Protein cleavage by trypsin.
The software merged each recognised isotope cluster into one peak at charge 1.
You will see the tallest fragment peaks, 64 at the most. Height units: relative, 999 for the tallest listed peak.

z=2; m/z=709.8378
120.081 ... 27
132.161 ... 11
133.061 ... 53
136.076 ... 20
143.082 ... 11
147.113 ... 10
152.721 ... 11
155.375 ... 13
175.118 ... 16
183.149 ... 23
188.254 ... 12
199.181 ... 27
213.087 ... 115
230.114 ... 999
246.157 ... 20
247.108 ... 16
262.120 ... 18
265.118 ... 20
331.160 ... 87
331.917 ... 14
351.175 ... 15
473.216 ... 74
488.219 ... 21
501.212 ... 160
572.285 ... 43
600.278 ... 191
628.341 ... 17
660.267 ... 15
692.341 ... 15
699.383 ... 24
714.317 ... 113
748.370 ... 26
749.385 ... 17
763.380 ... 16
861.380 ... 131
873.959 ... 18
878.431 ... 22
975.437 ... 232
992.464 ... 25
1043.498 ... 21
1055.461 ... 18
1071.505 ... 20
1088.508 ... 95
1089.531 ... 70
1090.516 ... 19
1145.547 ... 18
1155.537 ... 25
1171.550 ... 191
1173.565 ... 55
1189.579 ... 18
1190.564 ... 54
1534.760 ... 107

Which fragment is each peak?
y1 +N	133.06
y2 +P	230.11
y3 +T	331.16
b4	501.21
b5 +V	600.28
b6 +N	714.32
b7 +F	861.38
b8 +N	975.44
b8^2	488.22
b9 +L	1088.51
b10 +T	1189.58
y2-NH3	213.09
b9-NH3	1071.51
b10-H2O	1171.55
a4	473.22
a5	572.29
NF internal	262.12
HVN internal	351.18
imm(F)	120.08

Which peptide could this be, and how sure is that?
TFDHVNFNLTPN
Posterior probability: 0.99